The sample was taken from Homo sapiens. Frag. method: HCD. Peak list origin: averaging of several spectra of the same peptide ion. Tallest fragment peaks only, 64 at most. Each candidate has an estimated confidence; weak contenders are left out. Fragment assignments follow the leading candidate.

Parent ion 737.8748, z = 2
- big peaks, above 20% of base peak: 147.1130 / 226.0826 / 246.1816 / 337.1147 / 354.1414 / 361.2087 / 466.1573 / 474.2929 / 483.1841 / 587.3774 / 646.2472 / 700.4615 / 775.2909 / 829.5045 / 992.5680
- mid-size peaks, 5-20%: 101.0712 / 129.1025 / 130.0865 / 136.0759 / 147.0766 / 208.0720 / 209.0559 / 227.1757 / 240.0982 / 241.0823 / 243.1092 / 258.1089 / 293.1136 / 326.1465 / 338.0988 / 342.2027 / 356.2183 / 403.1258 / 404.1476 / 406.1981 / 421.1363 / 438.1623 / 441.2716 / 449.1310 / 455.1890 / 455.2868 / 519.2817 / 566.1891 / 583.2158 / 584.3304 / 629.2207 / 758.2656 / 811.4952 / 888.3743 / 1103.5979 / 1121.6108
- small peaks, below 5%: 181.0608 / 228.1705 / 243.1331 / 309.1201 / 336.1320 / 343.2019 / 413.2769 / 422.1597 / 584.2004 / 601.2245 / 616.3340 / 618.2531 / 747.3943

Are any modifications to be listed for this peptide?
Yes, the peptide has cyclisation to pyroglutamate on Q1.

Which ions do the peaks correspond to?
y1 +K (147.1130) | y2 +V (246.1816) | y3 +D (361.2087) | y4 +L (474.2929) | y5 +L (587.3774) | y6 +I (700.4615) | y7 +E (829.5045) | y8 +Y (992.5680) | y9 +E (1121.6108) | b2 +Q[-17.0265]N (226.0826) | b3 +Q (354.1414) | b4 +E (483.1841) | b5 +Y (646.2472) | b6 +E (775.2909) | b7 +I (888.3743) | y1-H2O (129.1025) | y1-NH3 (130.0865) | y2-H2O (228.1705) | y3-H2O (343.2019) | y7-H2O (811.4952) | y9-H2O (1103.5979) | y10-H2O++ (616.3340) | b2-H2O (208.0720) | b2-NH3 (209.0559) | b3-H2O (336.1320) | b3-NH3 (337.1147) | b4-NH3 (466.1573) | b5-NH3 (629.2207) | b6-NH3 (758.2656) | a3 (326.1465) | a4 (455.1890) | a5 (618.2531) | internal IL (227.1757) | internal QE-H2O (240.0982) | internal NQ (243.1092) | internal EI (243.1331) | internal QE (258.1089) | internal EY (293.1136) | internal LLD (342.2027) | internal EIL (356.2183) | internal EYE-H2O (404.1476) | internal YEI (406.1981) | internal EYE (422.1597) | internal LLDV (441.2716) | internal ILLD (455.2868) | internal YEIL (519.2817) | Q immonium (101.0712) | Y immonium (136.0759)

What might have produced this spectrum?
Q[-17.0265]NQEYEILLDVK [0.99]